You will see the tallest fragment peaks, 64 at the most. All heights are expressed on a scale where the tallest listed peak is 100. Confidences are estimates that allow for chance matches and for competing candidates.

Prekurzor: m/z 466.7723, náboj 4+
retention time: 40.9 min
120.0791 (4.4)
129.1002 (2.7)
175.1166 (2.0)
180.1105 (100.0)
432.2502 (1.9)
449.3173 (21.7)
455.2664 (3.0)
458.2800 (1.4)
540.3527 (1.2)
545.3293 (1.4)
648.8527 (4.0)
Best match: RIQGIPHLRPTEYKR (prob. 90%)
Modified residues: none | Elemental formula: C83H138N28O21 | Matched intensity: 7% | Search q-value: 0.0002 | Protein match: Large ribosomal subunit protein eL34y (RPL34B, Q9FE65) | Position in protein: 50-64 | Neutral mass: 1863.060 Da | Order not shown by the fragments: R1-G4, P6-L8, R9-K14
Labelled peaks:
y1	175.12
b4	455.27
b8^2+	458.28
y10^2+	648.85

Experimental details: Sample: Arabidopsis thaliana. The digesting enzyme was trypsin. Precursors were fragmented using HCD; instrument: Orbitrap Exploris 480.